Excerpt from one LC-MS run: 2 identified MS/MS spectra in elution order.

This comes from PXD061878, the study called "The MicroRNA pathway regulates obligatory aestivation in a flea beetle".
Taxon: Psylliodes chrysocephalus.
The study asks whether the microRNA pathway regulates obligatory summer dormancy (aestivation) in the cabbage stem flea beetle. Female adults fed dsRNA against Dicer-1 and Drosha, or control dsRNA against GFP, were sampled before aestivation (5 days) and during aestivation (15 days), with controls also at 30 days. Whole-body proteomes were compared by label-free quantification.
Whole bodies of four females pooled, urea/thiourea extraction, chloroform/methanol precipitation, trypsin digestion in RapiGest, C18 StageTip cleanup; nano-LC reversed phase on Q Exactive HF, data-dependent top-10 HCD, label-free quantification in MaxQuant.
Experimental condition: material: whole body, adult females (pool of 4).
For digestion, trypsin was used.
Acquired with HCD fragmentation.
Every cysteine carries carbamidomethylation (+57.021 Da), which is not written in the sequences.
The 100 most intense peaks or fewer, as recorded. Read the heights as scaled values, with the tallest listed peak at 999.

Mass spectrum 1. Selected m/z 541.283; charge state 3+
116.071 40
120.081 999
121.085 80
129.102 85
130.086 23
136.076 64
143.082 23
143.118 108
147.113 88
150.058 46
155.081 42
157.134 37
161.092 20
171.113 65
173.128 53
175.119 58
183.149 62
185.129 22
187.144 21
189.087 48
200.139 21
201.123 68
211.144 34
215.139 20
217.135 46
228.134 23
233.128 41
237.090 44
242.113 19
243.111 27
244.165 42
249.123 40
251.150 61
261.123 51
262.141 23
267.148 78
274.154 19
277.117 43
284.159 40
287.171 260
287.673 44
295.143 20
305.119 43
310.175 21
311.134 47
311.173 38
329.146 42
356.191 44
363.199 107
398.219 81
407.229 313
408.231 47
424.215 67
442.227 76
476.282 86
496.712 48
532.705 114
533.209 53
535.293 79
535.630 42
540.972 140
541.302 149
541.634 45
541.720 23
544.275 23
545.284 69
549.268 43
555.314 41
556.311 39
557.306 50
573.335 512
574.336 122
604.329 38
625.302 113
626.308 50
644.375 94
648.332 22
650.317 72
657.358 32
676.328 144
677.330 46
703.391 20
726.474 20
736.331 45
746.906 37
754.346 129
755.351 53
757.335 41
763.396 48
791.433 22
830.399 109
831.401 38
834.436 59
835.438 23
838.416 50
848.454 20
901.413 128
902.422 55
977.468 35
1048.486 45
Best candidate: STIGGQIMALTGMVDK - 0.90
Fragment assignments: y1-H2O = 129.102, y1-NH3 = 130.086, y1 = 147.113, a2 = 161.092, b2 = 189.087, y2 = 262.141, b3-H2O = 284.159, b6 = 544.275, y5 = 549.268, y6 = 650.317, b7 = 657.358, y7 = 763.396, y8 = 834.436, y8 isotope = 835.438
Probable co-eluting peptide: ISATSIFFESMPYK, charge 3, m/z 540.94; its peaks: b2 = 201.123, y2 = 310.175, y3 = 407.229, y5 = 625.302, y6 = 754.346, y7 = 901.413, y8 = 1048.486

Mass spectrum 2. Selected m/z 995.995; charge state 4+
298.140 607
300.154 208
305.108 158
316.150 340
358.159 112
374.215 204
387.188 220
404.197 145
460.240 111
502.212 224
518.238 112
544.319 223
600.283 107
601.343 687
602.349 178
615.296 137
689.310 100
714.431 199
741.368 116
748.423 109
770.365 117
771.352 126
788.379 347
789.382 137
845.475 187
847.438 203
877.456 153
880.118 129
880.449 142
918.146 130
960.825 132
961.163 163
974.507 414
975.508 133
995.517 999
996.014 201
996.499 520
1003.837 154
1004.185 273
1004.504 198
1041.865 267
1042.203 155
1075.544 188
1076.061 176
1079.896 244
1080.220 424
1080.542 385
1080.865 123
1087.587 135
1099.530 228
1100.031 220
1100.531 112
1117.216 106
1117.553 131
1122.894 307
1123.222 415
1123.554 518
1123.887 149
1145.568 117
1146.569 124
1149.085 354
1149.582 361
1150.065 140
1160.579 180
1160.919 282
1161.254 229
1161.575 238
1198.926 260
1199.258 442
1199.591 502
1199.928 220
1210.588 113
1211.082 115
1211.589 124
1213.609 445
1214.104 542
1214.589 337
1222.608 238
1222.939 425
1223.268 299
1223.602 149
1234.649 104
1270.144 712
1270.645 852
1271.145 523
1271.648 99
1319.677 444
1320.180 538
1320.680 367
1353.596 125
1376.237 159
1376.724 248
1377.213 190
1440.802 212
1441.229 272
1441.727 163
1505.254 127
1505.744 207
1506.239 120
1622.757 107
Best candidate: DSLADLEDLEELVIEFCHVEEIRPEAISNVPMLR - 0.99
Fragment assignments: b3-H2O = 298.140, internal LAD = 300.154, b3 = 316.150, internal DLE = 358.159, b4 = 387.188, b5 = 502.212, b6 = 615.296, y13(2+) = 748.423, y15(2+) = 877.456, y22(3+) = 880.118, y22(3+) isotope = 880.449, y24(3+) = 960.825, y24(3+) isotope = 961.163, y25(3+) = 1003.837, y18(2+) = 1075.544, y27(3+) = 1079.896, y28(3+) = 1122.894, y28(3+) isotope = 1123.222, y28(3+) 2nd isotope = 1123.554, y28(3+) 3rd isotope = 1123.887, y19(2+) = 1149.085, y19(2+) isotope = 1149.582, y29(3+) = 1160.579, y29(3+) isotope = 1160.919, y29(3+) 2nd isotope = 1161.254, y30(3+) = 1198.926, y30(3+) isotope = 1199.258, y30(3+) 2nd isotope = 1199.591, y30(3+) 3rd isotope = 1199.928, y20(2+) = 1213.609, y20(2+) isotope = 1214.104, y31(3+) = 1222.608, y31(3+) isotope = 1222.939, y31(3+) 2nd isotope = 1223.268, y31(3+) 3rd isotope = 1223.602, y21(2+) = 1270.144, y21(2+) isotope = 1270.645, y21(2+) 2nd isotope = 1271.145, y21(2+) 3rd isotope = 1271.648, y22(2+) = 1319.677, y22(2+) isotope = 1320.180, y22(2+) 2nd isotope = 1320.680, y23(2+) = 1376.237, y25(2+) = 1505.254, y25(2+) isotope = 1505.744, y25(2+) 2nd isotope = 1506.239